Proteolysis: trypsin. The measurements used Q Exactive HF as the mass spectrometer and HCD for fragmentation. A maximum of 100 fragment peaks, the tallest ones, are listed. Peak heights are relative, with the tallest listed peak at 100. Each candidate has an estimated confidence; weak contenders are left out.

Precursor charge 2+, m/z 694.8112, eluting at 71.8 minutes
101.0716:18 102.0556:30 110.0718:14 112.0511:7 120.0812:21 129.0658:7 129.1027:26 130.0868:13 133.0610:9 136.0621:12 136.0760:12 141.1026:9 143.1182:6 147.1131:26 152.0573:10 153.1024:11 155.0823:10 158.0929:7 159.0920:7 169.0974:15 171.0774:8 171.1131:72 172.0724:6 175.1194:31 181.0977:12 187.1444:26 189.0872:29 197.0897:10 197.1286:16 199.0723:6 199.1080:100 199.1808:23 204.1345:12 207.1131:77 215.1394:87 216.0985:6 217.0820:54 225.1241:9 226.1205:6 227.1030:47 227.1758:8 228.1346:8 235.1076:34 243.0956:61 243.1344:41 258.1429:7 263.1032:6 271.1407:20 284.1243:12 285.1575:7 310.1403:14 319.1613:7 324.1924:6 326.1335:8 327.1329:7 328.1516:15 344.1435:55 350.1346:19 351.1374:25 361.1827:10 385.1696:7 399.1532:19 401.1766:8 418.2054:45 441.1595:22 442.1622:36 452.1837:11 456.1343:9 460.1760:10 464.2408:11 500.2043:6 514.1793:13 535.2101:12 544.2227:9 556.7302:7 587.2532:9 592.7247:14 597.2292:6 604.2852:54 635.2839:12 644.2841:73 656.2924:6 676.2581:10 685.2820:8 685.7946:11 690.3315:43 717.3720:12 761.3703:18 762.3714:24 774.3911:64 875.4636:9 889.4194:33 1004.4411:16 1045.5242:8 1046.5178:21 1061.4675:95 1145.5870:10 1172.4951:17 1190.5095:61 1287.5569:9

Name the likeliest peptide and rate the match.
TPEGDDGLWGGER
Estimated confidence: 99%

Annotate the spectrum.
102.0556  E immonium
158.0929  y1-NH3
159.0920  W immonium
171.1131  a2
175.1194  y1
181.0977  b2-H2O
199.1080  b2
284.1243  PEG internal
310.1403  b3-H2O
328.1516  b3
361.1827  y3
385.1696  b4
399.1532  PEGD internal
401.1766  y4-NH3
418.2054  y4
500.2043  b5
514.1793  PEGDD internal
587.2532  y5-NH3
604.2852  y5
635.2839  y12-H2O(2+)
644.2841  y12(2+)
717.3720  y6
774.3911  y7
889.4194  y8
1004.4411  y9
1061.4675  y10
1172.4951  y11-H2O
1190.5095  y11
1287.5569  y12

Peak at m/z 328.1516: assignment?
m/z 328.1516 corresponds to b3, i.e. the first 3 residues (TPE), charge 1+.

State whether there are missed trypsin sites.
There are none.

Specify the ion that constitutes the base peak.
Peak at m/z 199.1080, assigned b2: the first 2 residues (TP), charge 1+.